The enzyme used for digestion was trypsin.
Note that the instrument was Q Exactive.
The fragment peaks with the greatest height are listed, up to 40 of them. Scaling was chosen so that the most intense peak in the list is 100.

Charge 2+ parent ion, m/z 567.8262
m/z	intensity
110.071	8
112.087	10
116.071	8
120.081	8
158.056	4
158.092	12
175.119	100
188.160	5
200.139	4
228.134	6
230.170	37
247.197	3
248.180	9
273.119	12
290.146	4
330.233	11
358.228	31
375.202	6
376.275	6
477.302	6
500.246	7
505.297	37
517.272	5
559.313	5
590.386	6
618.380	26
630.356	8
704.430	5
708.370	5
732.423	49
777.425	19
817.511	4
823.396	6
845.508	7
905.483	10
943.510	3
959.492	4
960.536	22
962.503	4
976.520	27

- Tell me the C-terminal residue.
  That is arginine (R).

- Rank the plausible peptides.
  1. [TMT6plex]-QFLNIDR	near certain, 99%

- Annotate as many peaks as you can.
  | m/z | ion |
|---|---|
| 175.119 | y1 |
| 290.146 | y2 |
| 517.272 | y4 |
| 630.356 | y5 |
| 777.425 | y6 |
| 358.228 | b1 |
| 505.297 | b2 |
| 618.380 | b3 |
| 732.423 | b4 |
| 845.508 | b5 |
| 960.536 | b6 |
| 158.092 | y1-NH3 |
| 273.119 | y2-NH3 |
| 500.246 | y4-NH3 |
| 943.510 | b6-NH3 |
| 330.233 | a1 |
| 477.302 | a2 |
| 590.386 | a3 |
| 704.430 | a4 |
| 817.511 | a5 |
| 559.313 | prec-NH3(2+) |
| 200.139 | int(LN-CO) |
| 228.134 | int(LN) |
| 375.202 | int(FLN) |
| 112.087 | immonium R-NH3 |
| 120.081 | immonium F |
| 230.170 | cleaved tag |

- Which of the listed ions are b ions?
  b1, b2, b3, b4, b5 and b6.

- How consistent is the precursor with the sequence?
  Against the calculated m/z of 567.8271, the error is -1.5 ppm.

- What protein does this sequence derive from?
  Phosphatase (CNH36_04850, A0AAU8WNA1), residues 204 to 210; the same sequence is also encoded elsewhere (other genes: 1).

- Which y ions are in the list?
  y1, y2, y4, y5 and y6.